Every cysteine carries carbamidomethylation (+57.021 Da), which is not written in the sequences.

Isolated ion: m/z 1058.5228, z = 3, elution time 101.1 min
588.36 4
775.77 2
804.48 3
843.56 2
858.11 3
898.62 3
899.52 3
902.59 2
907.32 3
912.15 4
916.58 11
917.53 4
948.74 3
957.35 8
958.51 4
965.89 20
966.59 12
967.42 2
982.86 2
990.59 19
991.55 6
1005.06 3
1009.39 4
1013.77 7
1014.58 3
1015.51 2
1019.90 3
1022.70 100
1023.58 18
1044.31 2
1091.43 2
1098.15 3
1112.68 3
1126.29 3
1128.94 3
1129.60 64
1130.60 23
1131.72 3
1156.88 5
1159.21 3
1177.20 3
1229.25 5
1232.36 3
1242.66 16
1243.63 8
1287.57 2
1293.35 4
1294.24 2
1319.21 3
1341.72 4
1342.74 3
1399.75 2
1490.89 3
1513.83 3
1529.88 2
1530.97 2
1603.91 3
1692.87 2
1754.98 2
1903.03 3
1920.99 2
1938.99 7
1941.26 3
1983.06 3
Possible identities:
1) KKEVYM[Oxidation]PSSIFQDDFVIPDISEPGTWK selected as M+1 | strong, 85%
Mods: oxidation on M6; Formula: C146H218N32O45S; Cleavages seen: 6 of 26
Peak assignments: b17^2 = 1022.70 | y10 = 1129.60 | y10 13C = 1130.60 | b16^2 = 965.89 | y11 = 1242.66 | b15^2 = 916.58 | b16-18^2 or b16-17^2 = 957.35 | y11 13C = 1243.63 | b22^2 = 1293.35 | y5 = 588.36 | y14 = 1603.91 | y7 = 804.48

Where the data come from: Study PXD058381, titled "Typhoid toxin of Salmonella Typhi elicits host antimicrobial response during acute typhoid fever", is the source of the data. Material from Homo sapiens was analysed. Plasma proteomics of human participants challenged with wild-type toxigenic or toxin-negative Salmonella Typhi, compared with uninfected baseline samples. The study asks which host proteins are released in response to typhoid toxin during bacteraemia. Experimental condition: material: blood plasma, immunodepleted of 14 abundant proteins. Digestion protease: trypsin. Tandem mass spectra were obtained on LTQ Orbitrap Elite by means of CID fragmentation. Fragment masses are of low resolution, good to about 0.5 m/z.